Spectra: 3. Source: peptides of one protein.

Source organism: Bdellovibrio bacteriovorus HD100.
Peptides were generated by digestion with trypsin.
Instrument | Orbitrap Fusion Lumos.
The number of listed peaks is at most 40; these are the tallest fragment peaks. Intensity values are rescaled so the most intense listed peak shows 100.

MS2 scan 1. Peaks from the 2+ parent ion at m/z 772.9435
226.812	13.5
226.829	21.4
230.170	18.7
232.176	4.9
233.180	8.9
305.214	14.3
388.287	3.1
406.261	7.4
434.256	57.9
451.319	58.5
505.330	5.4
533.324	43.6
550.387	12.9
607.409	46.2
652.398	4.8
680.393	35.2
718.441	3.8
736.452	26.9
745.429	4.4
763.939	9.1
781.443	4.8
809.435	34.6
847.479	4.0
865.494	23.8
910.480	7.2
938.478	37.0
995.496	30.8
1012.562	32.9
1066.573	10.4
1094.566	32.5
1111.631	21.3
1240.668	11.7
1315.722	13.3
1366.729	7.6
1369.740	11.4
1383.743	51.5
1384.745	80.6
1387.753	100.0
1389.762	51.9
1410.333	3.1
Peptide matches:
  [TMTpro]-EVFEEGVK[TMTpro], 0.99
What each peak is:
cleaved tag	305.214
a1	406.261
b1	434.256
y1	451.319
a2	505.330
b2	533.324
y2	550.387
y3	607.409
a3	652.398
b3	680.393
y4-H2O	718.441
y4	736.452
prec-H2O²⁺	763.939
a4	781.443
b4	809.435
y5-H2O	847.479
y5	865.494
a5	910.480
b5	938.478
b6	995.496
y6	1012.562
a7	1066.573
b7	1094.566
y7	1111.631

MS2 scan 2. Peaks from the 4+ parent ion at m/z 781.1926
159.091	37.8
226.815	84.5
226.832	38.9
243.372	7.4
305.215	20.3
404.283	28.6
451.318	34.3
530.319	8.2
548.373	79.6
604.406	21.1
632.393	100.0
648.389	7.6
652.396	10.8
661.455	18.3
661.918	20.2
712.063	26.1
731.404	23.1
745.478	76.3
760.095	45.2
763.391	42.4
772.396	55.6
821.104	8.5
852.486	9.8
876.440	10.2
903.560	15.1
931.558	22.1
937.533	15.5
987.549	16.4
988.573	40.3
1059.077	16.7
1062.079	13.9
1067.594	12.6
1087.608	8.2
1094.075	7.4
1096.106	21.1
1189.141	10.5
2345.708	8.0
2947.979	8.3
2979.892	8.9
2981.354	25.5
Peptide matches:
  [TMTpro]-VLDIWGPYGLDHEDNK[TMTpro]LPK[TMTpro], 0.99
What each peak is:
immonium W	159.091
cleaved tag	305.215
b1	404.283
y1	451.318
y8³⁺	530.319
y2	548.373
y5²⁺	604.406
b3	632.393
y3	661.455
y6²⁺	661.918
y13³⁺	712.063
b4	745.478
b16³⁺	821.104
y9²⁺	852.486
a5	903.560
b5	931.558
y11²⁺	937.533
b6	988.573
y13-NH3²⁺	1059.077
y13²⁺	1067.594
y14²⁺	1096.106
y15²⁺	1189.141

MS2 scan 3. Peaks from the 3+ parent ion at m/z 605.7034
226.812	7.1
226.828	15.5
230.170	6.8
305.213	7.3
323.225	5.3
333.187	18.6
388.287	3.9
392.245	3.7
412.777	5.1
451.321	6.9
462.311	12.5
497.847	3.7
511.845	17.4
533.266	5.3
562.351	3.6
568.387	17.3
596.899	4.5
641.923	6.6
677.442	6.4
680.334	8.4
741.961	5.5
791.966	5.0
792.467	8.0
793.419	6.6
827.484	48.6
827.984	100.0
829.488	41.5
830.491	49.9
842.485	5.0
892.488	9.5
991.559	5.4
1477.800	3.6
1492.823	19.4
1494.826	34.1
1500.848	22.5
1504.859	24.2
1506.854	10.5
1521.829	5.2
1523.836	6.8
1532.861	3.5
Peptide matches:
  [TMTpro]-SK[TMTpro]VVIFAEGTR, 0.99
What each peak is:
cleaved tag	305.213
y3	333.187
b1	392.245
b2²⁺	412.777
b3²⁺	462.311
b4²⁺	511.845
y5	533.266
b5²⁺	568.387
b6²⁺	641.923
b7²⁺	677.442
y6	680.334
b8²⁺	741.961
y7	793.419
y8	892.488
y9	991.559

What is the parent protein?
Electron transfer flavoprotein-ubiquinone oxidoreductase (etf-QO, Q6MPB3).

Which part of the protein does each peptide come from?
SKVVIFAEGTR (199-209), EVFEEGVK (229-236), VLDIWGPYGLDHEDNKLPK (451-469).

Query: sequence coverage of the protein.
Of 578 residues, they cover 38 (7%).